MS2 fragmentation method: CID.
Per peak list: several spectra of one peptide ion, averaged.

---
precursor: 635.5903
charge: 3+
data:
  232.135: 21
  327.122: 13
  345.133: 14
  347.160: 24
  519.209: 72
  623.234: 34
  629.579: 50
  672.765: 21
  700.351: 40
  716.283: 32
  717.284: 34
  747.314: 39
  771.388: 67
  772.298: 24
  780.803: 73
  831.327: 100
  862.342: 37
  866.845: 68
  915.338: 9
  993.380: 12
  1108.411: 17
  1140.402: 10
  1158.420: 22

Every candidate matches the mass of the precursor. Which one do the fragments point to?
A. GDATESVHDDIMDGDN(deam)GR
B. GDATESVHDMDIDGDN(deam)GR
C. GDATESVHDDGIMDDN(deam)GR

Best fit: B
Per candidate, the matched b and y ions number 12 for A, 15 for B and 11 for C.

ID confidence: 99%
Ions assigned:
232.14,y2
327.12,b4-H2O
345.13,b4
347.16,y3
519.21,y5
623.23,y11^2
629.58,precursor-H2O^3
672.77,y12^2
716.28,y13^2
747.31,y7
780.80,y14^2
831.33,y15^2
862.34,y8
866.85,y16^2
993.38,y9
1108.41,y10
1140.40,b11-H2O
1158.42,b11